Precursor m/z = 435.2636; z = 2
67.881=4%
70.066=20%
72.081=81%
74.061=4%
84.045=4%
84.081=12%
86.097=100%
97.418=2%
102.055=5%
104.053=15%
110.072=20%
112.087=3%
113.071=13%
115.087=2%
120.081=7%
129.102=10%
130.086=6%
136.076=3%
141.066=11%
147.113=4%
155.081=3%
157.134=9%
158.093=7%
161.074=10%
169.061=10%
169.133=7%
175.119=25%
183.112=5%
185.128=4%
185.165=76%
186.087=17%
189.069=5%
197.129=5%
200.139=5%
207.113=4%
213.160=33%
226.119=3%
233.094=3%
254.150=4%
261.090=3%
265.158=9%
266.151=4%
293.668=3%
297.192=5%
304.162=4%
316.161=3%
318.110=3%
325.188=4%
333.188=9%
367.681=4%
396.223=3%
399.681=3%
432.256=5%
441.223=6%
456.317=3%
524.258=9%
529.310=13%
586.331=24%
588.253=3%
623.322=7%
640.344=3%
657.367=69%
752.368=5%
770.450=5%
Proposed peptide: VLAGPVASR (very strong)
Mods: none
Formula: C38H68N12O11
Theoretical neutral mass: 868.5131 Da
Observed mass: 868.513 Da
Stretches of unproven order: A7-S8
Peaks accounted for:
67.881=4% (unassigned)
70.066=20% (Imm-P)
72.081=81% (Imm-V)
74.061=4% (unassigned)
84.045=4% (unassigned)
84.081=12% (unassigned)
86.097=100% (Imm-L/I)
97.418=2% (unassigned)
102.055=5% (unassigned)
104.053=15% (unassigned)
110.072=20% (unassigned)
112.087=3% (Imm-R-17)
113.071=13% (unassigned)
115.087=2% (unassigned)
120.081=7% (unassigned)
129.102=10% (unassigned)
130.086=6% (unassigned)
136.076=3% (unassigned)
141.066=11% (unassigned)
147.113=4% (unassigned)
155.081=3% (internal-GP)
157.134=9% (internal-LA-28)
158.093=7% (y1-17)
161.074=10% (unassigned)
169.061=10% (unassigned)
169.133=7% (internal-PV-28)
175.119=25% (y1)
183.112=5% (unassigned)
185.128=4% (internal-LA)
185.165=76% (a2)
186.087=17% (unassigned)
189.069=5% (unassigned)
197.129=5% (internal-PV)
200.139=5% (unassigned)
207.113=4% (unassigned)
213.160=33% (b2)
226.119=3% (internal-AGP)
233.094=3% (unassigned)
254.150=4% (internal-GPV)
261.090=3% (unassigned)
265.158=9% (y5^2)
266.151=4% (unassigned)
293.668=3% (y6^2)
297.192=5% (unassigned)
304.162=4% (unassigned)
316.161=3% (y3-17)
318.110=3% (unassigned)
325.188=4% (internal-AGPV)
333.188=9% (y3)
367.681=4% (unassigned)
396.223=3% (unassigned)
399.681=3% (unassigned)
432.256=5% (y4)
441.223=6% (unassigned)
456.317=3% (unassigned)
524.258=9% (unassigned)
529.310=13% (y5)
586.331=24% (y6)
588.253=3% (unassigned)
623.322=7% (unassigned)
640.344=3% (y7-17)
657.367=69% (y7)
752.368=5% (unassigned)
770.450=5% (y8)

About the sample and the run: The peptides result from digestion with trypsin. How were the spectra acquired? On Q Exactive, using HCD.